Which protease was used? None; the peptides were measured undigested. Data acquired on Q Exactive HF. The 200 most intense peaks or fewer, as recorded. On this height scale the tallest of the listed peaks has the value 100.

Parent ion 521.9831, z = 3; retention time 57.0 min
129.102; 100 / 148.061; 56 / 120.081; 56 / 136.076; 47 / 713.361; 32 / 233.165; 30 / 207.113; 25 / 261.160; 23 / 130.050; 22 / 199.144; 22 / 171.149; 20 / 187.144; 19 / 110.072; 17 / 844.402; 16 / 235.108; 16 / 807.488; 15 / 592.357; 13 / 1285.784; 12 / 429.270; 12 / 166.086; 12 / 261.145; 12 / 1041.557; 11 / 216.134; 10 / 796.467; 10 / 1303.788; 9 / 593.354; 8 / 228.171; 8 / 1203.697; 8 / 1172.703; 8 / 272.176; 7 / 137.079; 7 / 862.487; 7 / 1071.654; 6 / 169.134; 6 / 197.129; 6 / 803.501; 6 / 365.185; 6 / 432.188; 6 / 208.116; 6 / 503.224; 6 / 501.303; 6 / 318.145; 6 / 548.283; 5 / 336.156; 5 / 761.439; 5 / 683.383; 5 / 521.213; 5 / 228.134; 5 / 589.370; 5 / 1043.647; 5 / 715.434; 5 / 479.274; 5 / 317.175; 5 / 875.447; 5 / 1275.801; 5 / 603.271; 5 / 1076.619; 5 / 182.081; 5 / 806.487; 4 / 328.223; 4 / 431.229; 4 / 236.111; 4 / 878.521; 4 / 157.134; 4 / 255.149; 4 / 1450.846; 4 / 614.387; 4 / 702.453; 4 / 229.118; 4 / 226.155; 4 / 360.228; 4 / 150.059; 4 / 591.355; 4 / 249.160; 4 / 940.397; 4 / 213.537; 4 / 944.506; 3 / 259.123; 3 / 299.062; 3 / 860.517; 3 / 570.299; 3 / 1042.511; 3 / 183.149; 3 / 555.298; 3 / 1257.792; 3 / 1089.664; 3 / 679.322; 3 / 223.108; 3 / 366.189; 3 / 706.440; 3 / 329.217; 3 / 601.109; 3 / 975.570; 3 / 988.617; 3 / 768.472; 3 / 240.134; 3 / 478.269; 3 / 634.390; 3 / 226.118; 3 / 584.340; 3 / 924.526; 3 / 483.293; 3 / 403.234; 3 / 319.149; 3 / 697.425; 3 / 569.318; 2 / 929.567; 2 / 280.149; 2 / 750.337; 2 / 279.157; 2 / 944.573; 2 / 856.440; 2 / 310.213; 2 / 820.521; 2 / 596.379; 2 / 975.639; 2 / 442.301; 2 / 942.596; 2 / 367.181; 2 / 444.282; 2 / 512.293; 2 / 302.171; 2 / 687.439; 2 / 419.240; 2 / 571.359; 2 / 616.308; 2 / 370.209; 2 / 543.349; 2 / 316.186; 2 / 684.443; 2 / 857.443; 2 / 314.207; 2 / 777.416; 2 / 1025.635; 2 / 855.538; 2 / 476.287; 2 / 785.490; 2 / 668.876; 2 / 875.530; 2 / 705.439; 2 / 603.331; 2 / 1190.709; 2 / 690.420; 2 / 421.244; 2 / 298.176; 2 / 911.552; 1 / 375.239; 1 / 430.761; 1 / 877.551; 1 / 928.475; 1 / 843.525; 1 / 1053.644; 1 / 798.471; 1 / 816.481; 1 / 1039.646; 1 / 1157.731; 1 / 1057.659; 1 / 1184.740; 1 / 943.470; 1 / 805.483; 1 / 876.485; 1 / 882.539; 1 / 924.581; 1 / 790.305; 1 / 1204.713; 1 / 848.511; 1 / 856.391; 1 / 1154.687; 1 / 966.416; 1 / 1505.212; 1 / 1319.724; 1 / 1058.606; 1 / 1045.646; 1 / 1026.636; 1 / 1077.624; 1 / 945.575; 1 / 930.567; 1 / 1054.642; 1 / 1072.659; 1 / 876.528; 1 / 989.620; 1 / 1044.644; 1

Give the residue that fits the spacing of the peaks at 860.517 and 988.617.
They sit 128.100 apart, and that matches lysine (K) (residue mass 128.095).

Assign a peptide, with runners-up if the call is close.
{"IFVKTLTGKTITLE": "99%"}

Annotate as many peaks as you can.
imm F = 120.081, y1-H2O = 130.050, y1 = 148.061, a2 = 233.165, y2 = 261.145, b2 = 261.160, internal TLT-H2O = 298.176, internal ITL-H2O = 310.213, internal TLT = 316.186, internal ITL = 328.223, internal VKT = 329.217, b3 = 360.228, internal FVK = 375.239, internal TITL = 429.270, b8++ = 430.761, internal VKTL = 442.301, internal KTLT = 444.282, internal FVKT = 476.287, b5-H2O = 571.359, b5 = 589.370, b6-H2O = 684.443, b6 = 702.453, y7 = 761.439, b7-H2O = 785.490, b7 = 803.501, b8 = 860.517, y8 = 862.487, y9 = 975.570, b9 = 988.617, b9 isotope = 989.620, y10-H2O = 1058.606, b10-H2O = 1071.654, b10-H2O isotope = 1072.659, y10 = 1076.619, y10 isotope = 1077.624, b10 = 1089.664, b11-H2O = 1184.740, a12 = 1275.801, b12-H2O = 1285.784, b12 = 1303.788, y13 = 1450.846

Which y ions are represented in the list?
y1, y2, y7, y8, y9, y10 and y13.